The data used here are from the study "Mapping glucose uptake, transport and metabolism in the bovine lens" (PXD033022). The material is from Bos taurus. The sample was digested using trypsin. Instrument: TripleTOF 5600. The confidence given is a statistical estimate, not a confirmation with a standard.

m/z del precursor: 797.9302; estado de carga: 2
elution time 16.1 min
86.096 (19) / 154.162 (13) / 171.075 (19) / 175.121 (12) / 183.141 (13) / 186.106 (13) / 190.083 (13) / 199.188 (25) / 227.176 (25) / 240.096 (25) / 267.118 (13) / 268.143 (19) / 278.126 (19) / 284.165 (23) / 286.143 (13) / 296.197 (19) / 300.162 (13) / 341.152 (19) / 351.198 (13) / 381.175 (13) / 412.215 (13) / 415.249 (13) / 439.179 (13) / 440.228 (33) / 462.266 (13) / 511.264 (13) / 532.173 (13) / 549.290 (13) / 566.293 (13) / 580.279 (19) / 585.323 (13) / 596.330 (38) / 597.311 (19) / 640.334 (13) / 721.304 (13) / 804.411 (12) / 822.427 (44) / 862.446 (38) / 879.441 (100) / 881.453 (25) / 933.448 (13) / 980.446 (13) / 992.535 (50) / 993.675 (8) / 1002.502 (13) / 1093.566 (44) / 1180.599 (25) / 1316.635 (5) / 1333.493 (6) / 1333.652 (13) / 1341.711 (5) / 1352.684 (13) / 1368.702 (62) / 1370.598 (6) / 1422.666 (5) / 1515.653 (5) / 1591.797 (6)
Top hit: ILSTSTIGPEGVHQR
Conf.: near certain, 99%
Mods: none
Mass error: -1.0 ppm
Intensity explained: 46%
Cleavages seen: 9 of 14
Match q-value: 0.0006
Source protein: Paralemmin 2 (PALM2, A0ABI0P5V1)
Protein's organism: Bos taurus
Matched peaks: immonium L/I 86.096, y1 175.121, b2 227.176, b3-18 296.197, b4 415.249, y3 440.228, b6-18 585.323, y5 596.330, y7-18 804.411, y7 822.427, y8 879.441, y9 992.535, y10 1093.566, y11 1180.599, y13 1368.702